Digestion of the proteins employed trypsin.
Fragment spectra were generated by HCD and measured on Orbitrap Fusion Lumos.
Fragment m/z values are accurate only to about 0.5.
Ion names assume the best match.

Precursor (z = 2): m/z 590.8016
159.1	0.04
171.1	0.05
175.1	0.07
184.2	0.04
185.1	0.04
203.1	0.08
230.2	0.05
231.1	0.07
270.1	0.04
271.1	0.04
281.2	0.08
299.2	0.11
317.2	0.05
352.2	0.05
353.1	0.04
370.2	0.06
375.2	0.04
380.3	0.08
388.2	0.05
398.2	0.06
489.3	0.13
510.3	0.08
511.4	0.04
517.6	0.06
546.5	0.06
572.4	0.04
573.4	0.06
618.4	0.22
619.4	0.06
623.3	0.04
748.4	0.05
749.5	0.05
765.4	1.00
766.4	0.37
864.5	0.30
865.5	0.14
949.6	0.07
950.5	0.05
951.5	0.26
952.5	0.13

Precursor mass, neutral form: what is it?
Neutral mass: 1179.589 Da; formula: (m/z − 1.00728) × 2.

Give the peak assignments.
[(175.1, "y1"), (230.2, "b3"), (271.1, "y2-17"), (299.2, "b4-18"), (317.2, "b4"), (375.2, "y3"), (388.2, "a5"), (398.2, "b5-18"), (489.3, "y4"), (618.4, "y5"), (619.4, "y5 iso1"), (748.4, "y6-17"), (765.4, "y6"), (766.4, "y6 iso1"), (864.5, "y7"), (865.5, "y7 iso1"), (951.5, "y8"), (952.5, "y8 iso1")]

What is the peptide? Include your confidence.
* AGTSVFENSIR (confidence 0.99)

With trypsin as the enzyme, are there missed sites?
No.